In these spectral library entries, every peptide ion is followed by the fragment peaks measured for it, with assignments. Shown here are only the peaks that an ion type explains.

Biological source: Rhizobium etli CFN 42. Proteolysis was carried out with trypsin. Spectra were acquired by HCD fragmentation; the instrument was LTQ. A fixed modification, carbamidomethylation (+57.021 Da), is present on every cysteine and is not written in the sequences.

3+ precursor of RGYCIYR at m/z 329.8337
112.088 <38> [immonium R-NH3]
133.044 <163> [immonium C(cam)]
136.076 <421> [immonium Y]
157.109 <67> [y1-H2O]
158.093 <140> [y1-NH3]
175.120 <1000> [y1]
186.136 <54> [a2]
197.104 <59> [b2-NH3]
214.131 <201> [b2]
321.157 <171> [y2-NH3]
338.184 <658> [y2]
349.200 <346> [a3]
377.195 <328> [b3]
451.268 <265> [y3]
509.231 <175> [a4]
537.226 <135> [b4]
594.273 <44> [y4-NH3]
611.299 <45> [y4]
ID confidence: very strong, 99%

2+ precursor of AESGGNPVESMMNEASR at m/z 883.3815
145.062 <24> [int SG]
169.134 <75> [int PV-CO]
173.093 <44> [a2]
175.120 <44> [y1]
197.130 <39> [int PV]
201.088 <74> [b2]
202.083 <18> [int SGG]
229.094 <30> [int GGN]
262.152 <45> [y2]
288.120 <21> [b3]
316.126 <114> [int SGGN]
326.172 <60> [int PVE]
327.132 <17> [b4-H2O]
333.189 <69> [y3]
402.163 <23> [b5]
413.205 <21> [int PVES]
462.232 <33> [y4]
498.197 <51> [b6-H2O]
499.179 <64> [b6-NH3]
516.208 <66> [b6]
576.276 <81> [y5]
596.231 <17> [b7-NH3]
625.782 <89> [y11++]
695.304 <18> [b8-NH3]
707.317 <123> [y6]
712.329 <23> [b8]
838.357 <109> [y7]
925.390 <363> [y8]
1036.423 <46> [y9-H2O]
1054.433 <410> [y9]
1153.503 <118> [y10]
1232.544 <45> [y11-H2O]
1233.538 <52> [y11-NH3]
1250.556 <1000> [y11]
1364.599 <46> [y12]
1421.621 <35> [y13]
1478.644 <26> [y14]
1565.675 <31> [y15]
ID confidence: very strong, 99%